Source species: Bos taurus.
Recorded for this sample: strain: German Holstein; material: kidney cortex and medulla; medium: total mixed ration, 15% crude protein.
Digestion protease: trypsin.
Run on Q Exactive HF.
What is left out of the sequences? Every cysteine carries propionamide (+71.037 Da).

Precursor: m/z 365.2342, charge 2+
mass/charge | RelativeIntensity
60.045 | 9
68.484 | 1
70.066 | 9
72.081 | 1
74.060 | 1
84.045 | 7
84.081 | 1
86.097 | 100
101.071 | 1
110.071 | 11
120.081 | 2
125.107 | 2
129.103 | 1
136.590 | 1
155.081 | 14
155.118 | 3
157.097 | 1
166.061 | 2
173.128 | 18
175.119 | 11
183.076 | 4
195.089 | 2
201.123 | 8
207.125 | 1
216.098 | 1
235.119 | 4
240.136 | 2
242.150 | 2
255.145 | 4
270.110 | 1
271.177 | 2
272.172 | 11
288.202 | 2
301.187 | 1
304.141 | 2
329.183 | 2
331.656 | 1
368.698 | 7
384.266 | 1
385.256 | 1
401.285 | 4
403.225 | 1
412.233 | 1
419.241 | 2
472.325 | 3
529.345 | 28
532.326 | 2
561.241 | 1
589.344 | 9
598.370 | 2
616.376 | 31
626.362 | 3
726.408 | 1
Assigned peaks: y1 = 175.119; y2 = 288.202; y3 = 401.285; y4 = 472.325; y5 = 529.345; y6 = 616.376; b2 = 201.123; b4 = 329.183; y2-NH3 = 271.177; y3-NH3 = 384.266; y6-H2O = 598.370; b3-H2O = 240.136; a2 = 173.128; a4 = 301.187; internal-SGA = 216.098; internal-GAL = 242.150; immonium S = 60.045; immonium L/I = 86.097
Assignment: LSGALLR - confident, 99%
Mods: none | Molecular formula: C32H60N10O9 | Precursor mass error: -0.9 ppm | Share of listed intensity explained: 66% | Bonds covered: 6 of 6 | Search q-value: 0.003 | Species: Bos taurus | Measured neutral mass: 728.454 Da